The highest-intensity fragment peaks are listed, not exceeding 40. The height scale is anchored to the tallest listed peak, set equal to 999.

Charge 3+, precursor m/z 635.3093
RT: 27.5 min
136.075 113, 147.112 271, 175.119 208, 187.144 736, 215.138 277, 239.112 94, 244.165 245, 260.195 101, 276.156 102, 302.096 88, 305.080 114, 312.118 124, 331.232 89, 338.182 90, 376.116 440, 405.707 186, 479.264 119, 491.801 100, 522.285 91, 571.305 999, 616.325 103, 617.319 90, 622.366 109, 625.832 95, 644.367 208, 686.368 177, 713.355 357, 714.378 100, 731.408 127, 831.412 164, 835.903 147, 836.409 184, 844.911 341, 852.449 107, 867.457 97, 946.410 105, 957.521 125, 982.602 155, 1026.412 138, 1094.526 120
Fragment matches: 175.119 y1; 405.707 y8++; 713.355 y7; 831.412 y16++; 1094.526 b10
Call: NQPREPISDGPPASDAPR 0.60; something else 0.40

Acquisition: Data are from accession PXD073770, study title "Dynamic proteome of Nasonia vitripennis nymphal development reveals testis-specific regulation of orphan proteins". Taxonomy: Nasonia vitripennis. The proteins underwent trypsin digestion. Data acquired on Q Exactive HF.